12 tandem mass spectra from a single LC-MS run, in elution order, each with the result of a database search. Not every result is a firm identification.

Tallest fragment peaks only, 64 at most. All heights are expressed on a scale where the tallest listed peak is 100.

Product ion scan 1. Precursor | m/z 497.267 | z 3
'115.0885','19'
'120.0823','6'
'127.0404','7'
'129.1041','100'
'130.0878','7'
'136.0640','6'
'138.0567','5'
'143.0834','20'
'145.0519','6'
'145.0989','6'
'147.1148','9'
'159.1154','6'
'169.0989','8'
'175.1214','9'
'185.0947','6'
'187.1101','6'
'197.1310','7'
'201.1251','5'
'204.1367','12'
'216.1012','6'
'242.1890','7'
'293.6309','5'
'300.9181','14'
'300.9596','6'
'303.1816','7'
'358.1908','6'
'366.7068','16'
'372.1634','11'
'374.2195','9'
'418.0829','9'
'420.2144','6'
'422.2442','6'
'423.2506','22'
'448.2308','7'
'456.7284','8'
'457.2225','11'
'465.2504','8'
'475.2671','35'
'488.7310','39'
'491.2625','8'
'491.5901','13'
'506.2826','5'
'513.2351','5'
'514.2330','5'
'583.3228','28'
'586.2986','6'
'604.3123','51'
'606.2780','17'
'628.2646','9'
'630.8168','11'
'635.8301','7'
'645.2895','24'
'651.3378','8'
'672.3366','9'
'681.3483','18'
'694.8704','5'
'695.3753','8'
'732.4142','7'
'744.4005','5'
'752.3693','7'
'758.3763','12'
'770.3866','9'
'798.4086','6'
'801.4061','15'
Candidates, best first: {"KTNADDIKETAAGR": 0.99}
Calculated mass: 1488.7532 Da
Observed mass: 1488.779 Da
Order not fixed by the main ion series: N3-D6, A12-G13
Fragment ions: 175.1214 = y1 | 303.1816 = y3 | 358.1908 = y7-NH3 2+ | 366.7068 = y7 2+ | 374.2195 = y4 | 423.2506 = y8 2+ | 475.2671 = y5 | 491.2625 = prec-H2O 3+ | 491.5901 = prec-NH3 3+ | 513.2351 = b5-NH3 | 586.2986 = y6-H2O | 604.3123 = y6 | 628.2646 = b6-NH3 | 630.8168 = y12 2+ | 645.2895 = b6 | 672.3366 = y13-H2O 2+ | 681.3483 = y13 2+ | 732.4142 = y7 | 758.3763 = b7

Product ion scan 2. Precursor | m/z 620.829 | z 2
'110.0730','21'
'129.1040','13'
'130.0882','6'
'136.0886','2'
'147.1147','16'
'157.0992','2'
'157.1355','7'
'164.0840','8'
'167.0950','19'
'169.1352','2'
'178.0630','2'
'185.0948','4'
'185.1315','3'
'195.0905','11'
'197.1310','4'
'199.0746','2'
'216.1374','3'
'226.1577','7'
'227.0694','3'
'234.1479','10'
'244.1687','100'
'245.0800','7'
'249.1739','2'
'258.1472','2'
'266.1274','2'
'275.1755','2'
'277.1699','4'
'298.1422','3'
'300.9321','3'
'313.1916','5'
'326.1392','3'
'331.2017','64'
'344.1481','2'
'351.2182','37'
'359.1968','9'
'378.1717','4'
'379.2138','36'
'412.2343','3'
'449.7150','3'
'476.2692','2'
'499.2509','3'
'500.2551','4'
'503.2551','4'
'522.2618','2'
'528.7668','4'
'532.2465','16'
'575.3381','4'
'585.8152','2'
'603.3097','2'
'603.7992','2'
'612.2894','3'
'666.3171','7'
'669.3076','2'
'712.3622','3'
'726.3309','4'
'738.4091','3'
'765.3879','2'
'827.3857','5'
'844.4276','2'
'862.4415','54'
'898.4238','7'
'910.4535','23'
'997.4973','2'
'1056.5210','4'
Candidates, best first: {"ALGHPVYGDPSK": 0.99}
Calculated mass: 1239.6248 Da
Observed mass: 1239.643 Da
Order not fixed by the main ion series: A1-L2, G8-D9
Fragment ions: 110.0730 = Imm-H | 129.1040 = y1-H2O | 130.0882 = y1-NH3 | 147.1147 = y1 | 157.0992 = internal-PS-CO | 157.1355 = a2 | 167.0950 = internal-GH-CO | 169.1352 = internal-PV-CO | 185.0948 = internal-PS | 185.1315 = b2 | 195.0905 = internal-GH | 197.1310 = internal-PV | 216.1374 = y2-H2O | 234.1479 = y2 | 313.1916 = y3-H2O | 331.2017 = y3 | 351.2182 = a4 | 379.2138 = b4 | 476.2692 = b5 | 500.2551 = y9 2+ | 503.2551 = y5 | 528.7668 = y10 2+ | 532.2465 = internal-PVYGD | 575.3381 = b6 | 666.3171 = y6 | 738.4091 = b7 | 765.3879 = y7 | 844.4276 = y8-H2O | 862.4415 = y8 | 910.4535 = b9 | 1056.5210 = y10
Likely interfering peptide: EDVADNWHQK (2+), giving 245.0800 = b2 | 275.1755 = y2 | 344.1481 = b3 | 412.2343 = y3 | 712.3622 = y5 | 827.3857 = y6 | 898.4238 = y7 | 997.4973 = y8

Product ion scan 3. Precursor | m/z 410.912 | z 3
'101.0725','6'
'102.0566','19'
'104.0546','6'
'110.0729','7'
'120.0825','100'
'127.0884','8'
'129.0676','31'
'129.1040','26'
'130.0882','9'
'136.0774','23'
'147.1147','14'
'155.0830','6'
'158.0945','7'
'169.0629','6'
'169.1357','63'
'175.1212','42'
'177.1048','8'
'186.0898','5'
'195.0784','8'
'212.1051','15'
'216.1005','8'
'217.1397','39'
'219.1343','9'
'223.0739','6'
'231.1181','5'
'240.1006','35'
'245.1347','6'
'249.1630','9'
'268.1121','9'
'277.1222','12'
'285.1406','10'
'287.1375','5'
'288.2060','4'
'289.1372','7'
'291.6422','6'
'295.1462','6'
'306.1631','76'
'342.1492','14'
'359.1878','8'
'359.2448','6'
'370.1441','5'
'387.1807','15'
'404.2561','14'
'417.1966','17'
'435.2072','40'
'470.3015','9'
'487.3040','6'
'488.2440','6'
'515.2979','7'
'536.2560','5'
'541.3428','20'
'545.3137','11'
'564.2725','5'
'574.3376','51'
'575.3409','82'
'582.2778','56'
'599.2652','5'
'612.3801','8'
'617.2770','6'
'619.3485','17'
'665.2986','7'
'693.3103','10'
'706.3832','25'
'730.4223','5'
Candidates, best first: {"KLLDAASQSVAK": 0.90}
Calculated mass: 1229.6980 Da
Observed mass: 1229.714 Da
Order not fixed by the main ion series: K1-D4, S7-Q8, S9-A11
Fragment ions: 101.0725 = Imm-Q | 129.1040 = y1-H2O | 130.0882 = y1-NH3 | 147.1147 = y1 | 169.1357 = b3-H2O 2+ | 404.2561 = y4 | 470.3015 = b4 | 541.3428 = b5 | 612.3801 = b6 | 619.3485 = y6

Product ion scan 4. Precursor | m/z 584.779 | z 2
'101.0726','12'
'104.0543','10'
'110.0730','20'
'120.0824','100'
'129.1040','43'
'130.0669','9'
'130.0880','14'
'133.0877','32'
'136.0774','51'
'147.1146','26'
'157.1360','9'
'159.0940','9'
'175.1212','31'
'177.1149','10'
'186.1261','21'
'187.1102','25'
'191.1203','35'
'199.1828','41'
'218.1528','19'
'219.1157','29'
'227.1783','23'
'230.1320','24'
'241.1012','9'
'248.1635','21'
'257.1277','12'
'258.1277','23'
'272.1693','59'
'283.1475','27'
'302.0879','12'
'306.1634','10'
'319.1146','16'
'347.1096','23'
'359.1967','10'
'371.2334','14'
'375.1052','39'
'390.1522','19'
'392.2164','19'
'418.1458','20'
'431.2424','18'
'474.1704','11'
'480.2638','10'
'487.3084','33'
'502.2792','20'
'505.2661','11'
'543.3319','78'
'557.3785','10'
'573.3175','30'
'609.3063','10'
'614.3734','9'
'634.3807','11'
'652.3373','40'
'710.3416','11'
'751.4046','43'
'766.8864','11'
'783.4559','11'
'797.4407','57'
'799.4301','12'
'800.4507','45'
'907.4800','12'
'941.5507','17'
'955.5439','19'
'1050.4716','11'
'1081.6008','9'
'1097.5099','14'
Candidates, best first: {"M[Oxidation]NGDAALAFSR": 0.80}
Observed mass: 1167.543 Da
Fragment ions: 104.0543 = Imm-M | 120.0824 = Imm-F | 175.1212 = y1 | 480.2638 = y4 | 907.4800 = y9

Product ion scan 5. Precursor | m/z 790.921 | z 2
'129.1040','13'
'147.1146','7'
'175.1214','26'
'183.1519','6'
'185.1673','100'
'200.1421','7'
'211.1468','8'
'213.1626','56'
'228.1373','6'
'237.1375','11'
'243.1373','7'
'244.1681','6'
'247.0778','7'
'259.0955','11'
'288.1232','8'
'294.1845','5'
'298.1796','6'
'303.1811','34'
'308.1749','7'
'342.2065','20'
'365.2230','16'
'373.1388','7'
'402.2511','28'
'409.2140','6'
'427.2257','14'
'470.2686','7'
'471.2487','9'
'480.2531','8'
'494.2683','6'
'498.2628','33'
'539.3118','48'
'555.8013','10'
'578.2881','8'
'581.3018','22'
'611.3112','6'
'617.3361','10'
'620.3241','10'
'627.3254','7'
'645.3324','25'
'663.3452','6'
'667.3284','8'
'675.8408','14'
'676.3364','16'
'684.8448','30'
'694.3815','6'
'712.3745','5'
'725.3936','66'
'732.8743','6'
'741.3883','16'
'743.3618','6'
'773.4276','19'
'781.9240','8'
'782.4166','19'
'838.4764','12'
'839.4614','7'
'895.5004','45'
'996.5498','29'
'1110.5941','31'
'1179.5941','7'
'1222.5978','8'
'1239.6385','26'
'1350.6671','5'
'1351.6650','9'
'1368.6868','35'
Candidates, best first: {"VIEENTGIWHVQR": 0.99}
Calculated mass: 1579.8107 Da
Observed mass: 1579.827 Da
Order not fixed by the main ion series: none
Fragment ions: 175.1214 = y1 | 185.1673 = a2 | 200.1421 = internal-VQ-CO | 213.1626 = b2 | 228.1373 = internal-VQ | 237.1375 = internal-HV | 243.1373 = internal-IE | 259.0955 = internal-EE | 303.1811 = y2 | 342.2065 = b3 | 373.1388 = internal-EEN | 402.2511 = y3 | 471.2487 = b4 | 539.3118 = y4 | 555.8013 = y9 2+ | 611.3112 = y10-H2O 2+ | 620.3241 = y10 2+ | 675.8408 = y11-H2O 2+ | 676.3364 = y11-NH3 2+ | 684.8448 = y11 2+ | 725.3936 = y5 | 732.8743 = y12-NH3 2+ | 741.3883 = y12 2+ | 743.3618 = b7 | 781.9240 = prec-H2O 2+ | 782.4166 = prec-NH3 2+ | 838.4764 = y6 | 895.5004 = y7 | 996.5498 = y8 | 1110.5941 = y9 | 1179.5941 = b10 | 1239.6385 = y10 | 1350.6671 = y11-H2O | 1351.6650 = y11-NH3 | 1368.6868 = y11

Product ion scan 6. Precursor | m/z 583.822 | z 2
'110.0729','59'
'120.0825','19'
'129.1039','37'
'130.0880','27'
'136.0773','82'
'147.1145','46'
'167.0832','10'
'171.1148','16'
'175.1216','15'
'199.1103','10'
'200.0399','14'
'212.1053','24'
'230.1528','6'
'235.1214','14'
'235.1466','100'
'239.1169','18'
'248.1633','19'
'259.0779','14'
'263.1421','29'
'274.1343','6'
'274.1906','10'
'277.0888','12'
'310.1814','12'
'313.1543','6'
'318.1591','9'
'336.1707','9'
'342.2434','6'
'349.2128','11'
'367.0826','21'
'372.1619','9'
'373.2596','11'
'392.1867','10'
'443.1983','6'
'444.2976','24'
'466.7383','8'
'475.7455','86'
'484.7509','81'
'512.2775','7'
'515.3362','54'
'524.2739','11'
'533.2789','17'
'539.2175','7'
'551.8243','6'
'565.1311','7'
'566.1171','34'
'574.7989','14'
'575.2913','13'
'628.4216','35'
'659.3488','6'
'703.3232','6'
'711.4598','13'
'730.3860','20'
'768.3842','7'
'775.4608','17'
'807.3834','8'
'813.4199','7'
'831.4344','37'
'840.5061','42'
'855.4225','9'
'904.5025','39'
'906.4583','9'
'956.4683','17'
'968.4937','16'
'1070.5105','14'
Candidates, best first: {"YVEM[Oxidation]IAAVVR": 0.99}
Calculated mass: 1165.6165 Da
Observed mass: 1165.629 Da
Order not fixed by the main ion series: Y1-V2
Fragment ions: 136.0773 = Imm-Y | 175.1216 = y1 | 235.1466 = a2 | 263.1421 = b2 | 274.1906 = y2 | 373.2596 = y3 | 392.1867 = b3 | 444.2976 = y4 | 515.3362 = y5 | 551.8243 = prec-CH4SO 2+ | 628.4216 = y6 | 659.3488 = b6-CH4SO | 711.4598 = y7-CH4SO | 730.3860 = b7-CH4SO | 775.4608 = y7 | 840.5061 = y8-CH4SO | 904.5025 = y8

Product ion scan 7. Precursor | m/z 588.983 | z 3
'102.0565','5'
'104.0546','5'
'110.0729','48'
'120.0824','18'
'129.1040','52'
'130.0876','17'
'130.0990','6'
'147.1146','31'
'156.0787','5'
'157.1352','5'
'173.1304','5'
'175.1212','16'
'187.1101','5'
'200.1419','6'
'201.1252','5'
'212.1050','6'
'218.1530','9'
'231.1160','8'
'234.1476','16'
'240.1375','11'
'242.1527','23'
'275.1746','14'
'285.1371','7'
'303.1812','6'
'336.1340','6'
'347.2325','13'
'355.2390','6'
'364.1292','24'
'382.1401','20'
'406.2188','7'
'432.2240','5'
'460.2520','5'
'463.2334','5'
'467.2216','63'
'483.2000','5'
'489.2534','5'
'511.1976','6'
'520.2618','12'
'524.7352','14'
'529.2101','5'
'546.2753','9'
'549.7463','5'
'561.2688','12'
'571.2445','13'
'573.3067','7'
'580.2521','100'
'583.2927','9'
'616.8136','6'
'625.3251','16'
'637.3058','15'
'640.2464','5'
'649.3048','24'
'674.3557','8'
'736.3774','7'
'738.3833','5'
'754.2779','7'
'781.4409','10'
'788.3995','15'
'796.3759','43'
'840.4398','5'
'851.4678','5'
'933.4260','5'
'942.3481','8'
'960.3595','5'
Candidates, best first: {"RLPQTGQFTVSLM[Oxidation]DR": 0.90}
Calculated mass: 1763.8989 Da
Observed mass: 1763.927 Da
Order not fixed by the main ion series: R1-Q7, F8-T9, S11-D14
Fragment ions: 104.0546 = Imm-M | 120.0824 = Imm-F | 175.1212 = y1 | 573.3067 = y5-CH4SO | 637.3058 = y5 | 736.3774 = y6 | 781.4409 = b7

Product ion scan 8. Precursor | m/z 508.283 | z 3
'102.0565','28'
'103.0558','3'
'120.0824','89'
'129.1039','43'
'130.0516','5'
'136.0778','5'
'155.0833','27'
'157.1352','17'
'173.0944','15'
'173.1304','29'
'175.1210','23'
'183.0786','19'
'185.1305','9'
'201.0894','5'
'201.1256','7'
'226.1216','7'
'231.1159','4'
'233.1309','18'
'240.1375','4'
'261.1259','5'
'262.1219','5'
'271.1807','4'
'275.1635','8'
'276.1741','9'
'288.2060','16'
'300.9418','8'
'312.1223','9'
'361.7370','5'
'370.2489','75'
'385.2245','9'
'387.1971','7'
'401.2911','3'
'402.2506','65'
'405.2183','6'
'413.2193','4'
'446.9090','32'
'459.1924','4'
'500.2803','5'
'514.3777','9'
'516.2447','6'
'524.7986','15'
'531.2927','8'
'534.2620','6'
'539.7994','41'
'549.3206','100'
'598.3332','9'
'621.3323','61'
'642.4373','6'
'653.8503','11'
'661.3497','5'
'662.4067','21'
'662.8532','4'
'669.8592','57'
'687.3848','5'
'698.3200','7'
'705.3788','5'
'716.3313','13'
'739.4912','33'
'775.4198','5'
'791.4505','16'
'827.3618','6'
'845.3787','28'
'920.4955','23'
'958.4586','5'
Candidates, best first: {"LAPYFRPEFLNR": 0.95, "LAPYFRPEFNLR": 0.05}
Calculated mass: 1521.8092 Da
Observed mass: 1521.827 Da
Order not fixed by the main ion series: F5-R6, P7-E8, L10-N11
Fragment ions for the first candidate: 102.0565 = Imm-E | 120.0824 = Imm-F | 136.0778 = Imm-Y | 157.1352 = a2 | 175.1210 = y1 | 185.1305 = b2 | 233.1309 = internal-PY-CO | 261.1259 = internal-PY | 275.1635 = y4 2+ | 385.2245 = y3-NH3 | 402.2506 = y3 | 446.9090 = y10 3+ | 539.7994 = y8 2+ | 549.3206 = y4 | 621.3323 = y9 2+ | 661.3497 = y10-NH3 2+ | 669.8592 = y10 2+ | 705.3788 = y11 2+ | 775.4198 = y6

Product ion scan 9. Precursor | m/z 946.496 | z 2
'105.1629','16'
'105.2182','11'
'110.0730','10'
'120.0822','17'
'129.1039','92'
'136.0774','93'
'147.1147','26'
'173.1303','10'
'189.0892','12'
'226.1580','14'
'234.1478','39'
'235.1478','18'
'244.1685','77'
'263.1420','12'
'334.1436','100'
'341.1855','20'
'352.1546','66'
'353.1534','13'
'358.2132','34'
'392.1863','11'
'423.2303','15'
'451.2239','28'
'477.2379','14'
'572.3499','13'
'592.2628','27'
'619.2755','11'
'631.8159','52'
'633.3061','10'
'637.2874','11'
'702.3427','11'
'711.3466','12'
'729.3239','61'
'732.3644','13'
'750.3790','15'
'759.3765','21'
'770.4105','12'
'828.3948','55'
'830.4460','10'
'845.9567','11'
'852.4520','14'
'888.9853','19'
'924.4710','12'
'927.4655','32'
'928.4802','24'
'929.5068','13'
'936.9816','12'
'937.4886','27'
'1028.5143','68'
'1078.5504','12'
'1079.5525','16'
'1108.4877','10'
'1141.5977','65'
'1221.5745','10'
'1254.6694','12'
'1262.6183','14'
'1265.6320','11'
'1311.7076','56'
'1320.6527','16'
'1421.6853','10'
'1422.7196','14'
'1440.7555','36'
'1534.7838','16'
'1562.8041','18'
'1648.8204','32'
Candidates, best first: {"DRTGLTDSMMIVTINPK": 0.99}
Calculated mass: 1890.9543 Da
Observed mass: 1890.977 Da
Order not fixed by the main ion series: R2-D7, S8-M10
Fragment ions: 129.1039 = y1-H2O | 147.1147 = y1 | 226.1580 = y2-H2O | 244.1685 = y2 | 341.1855 = y3-NH3 | 358.2132 = y3 | 572.3499 = y5 | 702.3427 = b13-H2O 2+ | 711.3466 = b13 2+ | 759.3765 = b7 | 828.3948 = b8-H2O | 888.9853 = y16 2+ | 937.4886 = prec-H2O 2+ | 1108.4877 = b10 | 1221.5745 = b11 | 1320.6527 = b12 | 1421.6853 = b13 | 1534.7838 = b14 | 1648.8204 = b15
Likely interfering peptide: STYVEGLLTVVHDQDSK (2+), giving 189.0892 = b2 | 234.1478 = y2 | 352.1546 = b3 | 451.2239 = b4 | 477.2379 = y4 | 592.2628 = y5 | 637.2874 = b6 | 729.3239 = y6 | 750.3790 = b7 | 927.4655 = y8 | 1028.5143 = y9 | 1141.5977 = y10 | 1311.7076 = y12 | 1440.7555 = y13

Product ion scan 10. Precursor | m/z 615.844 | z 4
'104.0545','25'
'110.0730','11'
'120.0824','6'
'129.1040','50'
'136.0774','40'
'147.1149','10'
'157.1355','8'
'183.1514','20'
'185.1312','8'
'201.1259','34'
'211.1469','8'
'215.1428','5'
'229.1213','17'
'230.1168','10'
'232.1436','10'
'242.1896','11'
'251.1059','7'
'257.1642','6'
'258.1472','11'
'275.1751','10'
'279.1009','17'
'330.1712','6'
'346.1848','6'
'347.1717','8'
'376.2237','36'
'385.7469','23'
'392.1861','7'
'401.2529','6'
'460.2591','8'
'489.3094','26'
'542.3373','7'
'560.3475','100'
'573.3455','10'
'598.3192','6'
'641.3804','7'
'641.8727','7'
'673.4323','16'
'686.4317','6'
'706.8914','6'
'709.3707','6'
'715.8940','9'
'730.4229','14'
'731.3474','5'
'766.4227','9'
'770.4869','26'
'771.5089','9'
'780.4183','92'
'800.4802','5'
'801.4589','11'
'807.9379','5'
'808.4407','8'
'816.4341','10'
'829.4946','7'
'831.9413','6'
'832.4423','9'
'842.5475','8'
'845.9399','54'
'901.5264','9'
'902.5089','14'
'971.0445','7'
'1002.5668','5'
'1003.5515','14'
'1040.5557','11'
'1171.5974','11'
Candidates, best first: {"YDIKPLVTLSHYEMPIALTQK": 0.99}
Calculated mass: 2459.3134 Da
Observed mass: 2459.347 Da
Order not fixed by the main ion series: Y1-D2, P5-L6, T8-L9, S10-Y12
Fragment ions: 104.0545 = Imm-M | 110.0730 = Imm-H | 129.1040 = y1-H2O | 136.0774 = Imm-Y | 147.1149 = y1 | 157.1355 = internal-IA-CO | 183.1514 = internal-PL-CO | 185.1312 = internal-IA | 201.1259 = internal-VT | 211.1469 = internal-PL | 215.1428 = internal-TL | 229.1213 = internal-DI | 230.1168 = internal-TQ | 242.1896 = internal-IK | 251.1059 = a2 | 257.1642 = y2-H2O | 258.1472 = y2-NH3 | 275.1751 = y2 | 279.1009 = b2 | 376.2237 = y3 | 385.7469 = y7 2+ | 392.1861 = b3 | 489.3094 = y4 | 542.3373 = y5-H2O | 560.3475 = y5 | 673.4323 = y6 | 706.8914 = b12-H2O 2+ | 709.3707 = y12 2+ | 715.8940 = b12 2+ | 730.4229 = b6 | 770.4869 = y7 | 780.4183 = b13 2+ | 816.4341 = y14 2+ | 829.4946 = b7 | 845.9399 = b14 2+ | 901.5264 = y8 | 971.0445 = y17 2+

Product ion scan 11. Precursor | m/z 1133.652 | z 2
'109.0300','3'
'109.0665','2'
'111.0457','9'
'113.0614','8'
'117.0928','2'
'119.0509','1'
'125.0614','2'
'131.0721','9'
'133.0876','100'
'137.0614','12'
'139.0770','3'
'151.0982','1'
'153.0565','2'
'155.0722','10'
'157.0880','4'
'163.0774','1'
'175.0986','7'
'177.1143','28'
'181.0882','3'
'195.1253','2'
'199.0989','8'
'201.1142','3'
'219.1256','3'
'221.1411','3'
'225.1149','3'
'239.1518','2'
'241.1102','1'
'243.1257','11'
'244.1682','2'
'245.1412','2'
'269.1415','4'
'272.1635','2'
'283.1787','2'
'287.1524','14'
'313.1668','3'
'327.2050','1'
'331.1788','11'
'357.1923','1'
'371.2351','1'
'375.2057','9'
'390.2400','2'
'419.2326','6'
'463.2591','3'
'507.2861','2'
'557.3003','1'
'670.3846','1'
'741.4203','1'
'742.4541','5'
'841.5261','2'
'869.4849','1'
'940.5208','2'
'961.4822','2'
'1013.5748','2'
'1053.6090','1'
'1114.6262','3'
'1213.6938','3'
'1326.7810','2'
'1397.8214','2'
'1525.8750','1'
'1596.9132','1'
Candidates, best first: {"TAVVEGLAQAIVTGDVPAAIKDK": 0.90}
Calculated mass: 2265.2580 Da
Observed mass: 2265.289 Da
Order not fixed by the main ion series: T1-V3, E5-G6, G14-D15, P17-I20, K21-K23
Fragment ions: 244.1682 = a3 | 272.1635 = b3 | 371.2351 = b4 | 390.2400 = y3 | 557.3003 = b6 | 670.3846 = b7 | 741.4203 = b8 | 742.4541 = y7 | 841.5261 = y8 | 869.4849 = b9 | 940.5208 = b10 | 1013.5748 = y10 | 1053.6090 = b11 | 1114.6262 = y11 | 1213.6938 = y12 | 1326.7810 = y13 | 1397.8214 = y14 | 1525.8750 = y15 | 1596.9132 = y16

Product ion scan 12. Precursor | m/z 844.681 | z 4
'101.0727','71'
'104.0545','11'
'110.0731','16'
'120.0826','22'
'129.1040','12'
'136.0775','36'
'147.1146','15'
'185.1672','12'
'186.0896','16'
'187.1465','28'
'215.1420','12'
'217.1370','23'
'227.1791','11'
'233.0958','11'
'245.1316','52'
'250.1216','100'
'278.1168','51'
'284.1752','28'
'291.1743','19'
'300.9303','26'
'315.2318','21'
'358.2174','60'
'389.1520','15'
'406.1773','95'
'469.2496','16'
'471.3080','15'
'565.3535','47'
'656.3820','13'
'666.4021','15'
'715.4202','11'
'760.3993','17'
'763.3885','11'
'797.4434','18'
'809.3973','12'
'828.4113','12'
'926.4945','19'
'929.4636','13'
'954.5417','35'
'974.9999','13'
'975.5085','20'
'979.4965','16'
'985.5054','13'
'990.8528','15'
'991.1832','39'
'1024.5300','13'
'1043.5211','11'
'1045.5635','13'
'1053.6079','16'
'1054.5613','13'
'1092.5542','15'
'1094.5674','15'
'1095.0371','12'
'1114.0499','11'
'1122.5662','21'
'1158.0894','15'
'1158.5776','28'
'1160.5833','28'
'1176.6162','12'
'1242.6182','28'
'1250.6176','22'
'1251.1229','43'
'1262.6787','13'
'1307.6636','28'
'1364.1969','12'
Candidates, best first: {"NYQPFLLGQAGTESLTHYLGMQEMTPALHK": 0.90}
Calculated mass: 3374.6428 Da
Observed mass: 3374.695 Da
Order not fixed by the main ion series: N1-Y2, P4-L6, G8-A10, G11-T12, E13-T16, Y18-L19, G20-Q22, P26-L28
Fragment ions: 101.0727 = Imm-Q | 104.0545 = Imm-M | 110.0731 = Imm-H | 120.0826 = Imm-F | 129.1040 = y1-H2O | 136.0775 = Imm-Y | 147.1146 = y1 | 186.0896 = internal-GQ | 187.1465 = internal-LT-CO | 215.1420 = internal-LT | 217.1370 = internal-PF-CO | 227.1791 = internal-LL | 245.1316 = internal-PF | 250.1216 = a2 | 278.1168 = b2 | 284.1752 = y2 | 358.2174 = internal-PFL | 389.1520 = b3-NH3 | 406.1773 = b3 | 565.3535 = y5 | 656.3820 = internal-PFLLGQ | 666.4021 = y6 | 763.3885 = b6 | 797.4434 = y7 | 828.4113 = y14 2+ | 926.4945 = y8 | 929.4636 = b17 2+ | 990.8528 = y27 3+ | 991.1832 = y27 3+ 13C | 1043.5211 = y18 2+ | 1114.0499 = y20-NH3 2+ | 1122.5662 = y20 2+ | 1242.6182 = y11 | 1250.6176 = y23 2+ | 1251.1229 = y23 2+ 13C

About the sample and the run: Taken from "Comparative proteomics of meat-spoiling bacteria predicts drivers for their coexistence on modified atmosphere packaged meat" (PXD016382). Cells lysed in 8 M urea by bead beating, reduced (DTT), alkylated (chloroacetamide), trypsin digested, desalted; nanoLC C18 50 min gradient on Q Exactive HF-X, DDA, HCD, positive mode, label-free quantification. Sample conditions: material: bacterial cells; medium: meat simulation medium; time: exponential growth phase. The proteins had been digested by trypsin. Instrument: Q Exactive HF-X; fragmentation: HCD.